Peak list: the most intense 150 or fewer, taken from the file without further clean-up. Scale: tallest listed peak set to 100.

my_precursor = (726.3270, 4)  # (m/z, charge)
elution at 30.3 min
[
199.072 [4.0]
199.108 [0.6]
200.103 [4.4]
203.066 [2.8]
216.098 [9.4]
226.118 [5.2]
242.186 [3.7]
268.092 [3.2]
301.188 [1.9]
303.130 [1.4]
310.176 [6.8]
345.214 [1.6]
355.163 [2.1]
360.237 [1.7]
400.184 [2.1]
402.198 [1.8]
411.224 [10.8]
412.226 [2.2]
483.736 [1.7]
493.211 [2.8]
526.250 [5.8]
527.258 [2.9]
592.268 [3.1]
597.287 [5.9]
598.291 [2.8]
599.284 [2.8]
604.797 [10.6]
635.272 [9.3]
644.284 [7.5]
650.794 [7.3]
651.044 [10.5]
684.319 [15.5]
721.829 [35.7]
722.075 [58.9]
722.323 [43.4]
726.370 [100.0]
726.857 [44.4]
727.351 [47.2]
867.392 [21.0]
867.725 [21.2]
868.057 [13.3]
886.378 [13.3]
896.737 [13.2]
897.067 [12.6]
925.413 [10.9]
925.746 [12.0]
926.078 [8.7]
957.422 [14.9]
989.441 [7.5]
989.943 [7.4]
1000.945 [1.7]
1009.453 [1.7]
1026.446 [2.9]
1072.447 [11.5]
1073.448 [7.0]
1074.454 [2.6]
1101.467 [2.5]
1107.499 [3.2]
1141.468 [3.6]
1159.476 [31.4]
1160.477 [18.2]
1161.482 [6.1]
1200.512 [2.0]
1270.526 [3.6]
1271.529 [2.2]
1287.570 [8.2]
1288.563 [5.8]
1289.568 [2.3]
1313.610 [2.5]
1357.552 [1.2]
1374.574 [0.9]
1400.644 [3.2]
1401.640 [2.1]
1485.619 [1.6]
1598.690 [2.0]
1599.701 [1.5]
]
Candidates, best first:
- QSSPQERETEDSQLKSDASDSADTYK | 99%
Precursor error: +1.4 ppm
Bonds covered: 16 of 25
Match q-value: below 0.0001
Species: Mus musculus
Order not fixed by the main ion series: Q5-D11, L14-K15, S19-D20, Y25-K26
What each peak is:
b2-NH3+ 199.07
int. DS 203.07
b2+ 216.10
int. PQ 226.12
int. LK 242.19
b3+ 303.13
y2+ 310.18
int. PQE 355.16
b4+ 400.18
int. KSDA 402.20
y3+ 411.22
y3+ 13C 412.23
y4+ 526.25
y4+ 13C 527.26
y5+ 597.29
y5+ 13C 598.29
b11-H2O++ 635.27
b11++ 644.28
y23++++ 650.79
y23++++ 13C 651.04
y6+ 684.32
precursor-H2O++++ 721.83
precursor-NH3++++ 722.08
precursor-NH3++++ 13C 722.32
y23+++ 867.39
y23+++ 13C 867.73
y23+++ 13C2 868.06
y8+ 886.38
y25+++ 925.41
y25+++ 13C 925.75
y25+++ 13C2 926.08
y9+ 957.42
b9-NH3+ 1026.45
y10+ 1072.45
y10+ 13C 1073.45
y10+ 13C2 1074.45
b20-NH3++ 1101.47
y11-H2O+ 1141.47
y11+ 1159.48
y11+ 13C 1160.48
y11+ 13C2 1161.48
b11-NH3+ 1270.53
b11-NH3+ 13C 1271.53
b12-NH3+ 1357.55
b12+ 1374.57
y13+ 1400.64
y13+ 13C 1401.64
b13-NH3+ 1485.62
b14-NH3+ 1598.69
b14-NH3+ 13C 1599.70

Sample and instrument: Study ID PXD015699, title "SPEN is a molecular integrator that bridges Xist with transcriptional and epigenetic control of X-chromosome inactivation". The sample originates from Mus musculus. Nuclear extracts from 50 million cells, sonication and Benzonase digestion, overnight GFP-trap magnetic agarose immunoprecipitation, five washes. Digestion protease: trypsin. Measured on Q Exactive HF-X (HCD).